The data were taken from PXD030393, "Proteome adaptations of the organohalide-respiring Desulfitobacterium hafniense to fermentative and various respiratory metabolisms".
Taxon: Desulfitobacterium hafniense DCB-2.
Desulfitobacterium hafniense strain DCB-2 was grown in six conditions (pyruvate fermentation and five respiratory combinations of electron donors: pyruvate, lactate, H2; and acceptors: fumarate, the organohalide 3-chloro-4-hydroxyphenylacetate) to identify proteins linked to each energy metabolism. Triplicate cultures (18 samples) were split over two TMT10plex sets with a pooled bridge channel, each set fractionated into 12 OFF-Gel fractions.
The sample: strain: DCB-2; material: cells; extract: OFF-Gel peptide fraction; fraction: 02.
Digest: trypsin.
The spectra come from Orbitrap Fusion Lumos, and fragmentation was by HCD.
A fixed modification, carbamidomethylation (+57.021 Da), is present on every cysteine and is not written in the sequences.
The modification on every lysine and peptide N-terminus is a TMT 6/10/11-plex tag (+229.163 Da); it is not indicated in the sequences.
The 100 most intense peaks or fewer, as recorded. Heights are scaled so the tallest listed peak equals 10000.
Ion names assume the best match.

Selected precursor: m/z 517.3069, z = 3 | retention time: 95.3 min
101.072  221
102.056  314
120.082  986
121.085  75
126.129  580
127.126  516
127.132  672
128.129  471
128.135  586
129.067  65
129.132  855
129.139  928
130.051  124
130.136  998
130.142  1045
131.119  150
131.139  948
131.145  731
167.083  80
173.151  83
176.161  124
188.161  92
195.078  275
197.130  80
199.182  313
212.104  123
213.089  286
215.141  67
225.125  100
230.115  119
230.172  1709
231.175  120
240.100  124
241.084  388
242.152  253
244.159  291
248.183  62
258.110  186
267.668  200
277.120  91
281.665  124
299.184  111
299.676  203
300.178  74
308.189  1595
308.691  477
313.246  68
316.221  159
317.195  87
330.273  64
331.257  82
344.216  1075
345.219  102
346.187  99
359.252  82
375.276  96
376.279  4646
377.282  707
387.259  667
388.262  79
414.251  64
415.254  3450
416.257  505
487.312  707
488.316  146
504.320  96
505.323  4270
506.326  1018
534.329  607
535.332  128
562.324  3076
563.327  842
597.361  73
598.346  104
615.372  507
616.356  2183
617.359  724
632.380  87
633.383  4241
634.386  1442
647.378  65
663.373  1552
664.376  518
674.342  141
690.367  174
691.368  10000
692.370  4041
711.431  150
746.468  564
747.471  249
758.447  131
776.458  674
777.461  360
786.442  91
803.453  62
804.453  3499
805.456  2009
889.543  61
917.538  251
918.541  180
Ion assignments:
imm. Q 101.072
imm. E 102.056
imm. F 120.082
imm. F 13C 121.085
tag reporter 126.129
tag reporter 127.126
tag reporter 127.132
tag reporter 128.129
tag reporter 128.135
tag reporter 129.132
tag reporter 129.139
tag reporter 130.136
tag reporter 130.142
tag reporter 131.139
tag reporter 131.145
internal-QE-CO 230.115
tag ion 230.172
tag ion 13C 231.175
internal-QE-H2O 240.100
internal-IQ 242.152
y2-H2O++ 244.159
internal-QE 258.110
internal-FE 277.120
y3-H2O++ 308.189
y3-H2O++ 13C 308.691
a1 316.221
y3++ 317.195
b1 344.216
b1 13C 345.219
y1-NH3 359.252
y1 376.279
y1 13C 377.282
a2 387.259
a2 13C 388.262
b2 415.254
b2 13C 416.257
y2-H2O 487.312
y2-H2O 13C 488.316
y2 505.323
y2 13C 506.326
a3 534.329
a3 13C 535.332
b3 562.324
b3 13C 563.327
y3-H2O 615.372
y3-NH3 616.356
y3-NH3 13C 617.359
y3 633.383
y3 13C 634.386
a4 663.373
a4 13C 664.376
b4-NH3 674.342
b4 691.368
b4 13C 692.370
y4 746.468
y4 13C 747.471
a5 776.458
a5 13C 777.461
b5-H2O 786.442
b5 804.453
b5 13C 805.456
a6 889.543
b6 917.538
b6 13C 918.541
Best match: NAFELIQEK
Confidence: 99%
Modified residues: only the fixed ones; Chemical formula: C65[13C]8H118N14[15N]2O20; Calculated mass: 1548.8917 Da; Bonds covered: 8 of 8; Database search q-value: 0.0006; Protein: Small ribosomal subunit protein uS7 (rpsG, B8G1W2); Protein positions: 45-53; Protein's organism: Desulfitobacterium hafniense; Termini: one end was not made by the enzyme; Residues whose order the peaks leave open: none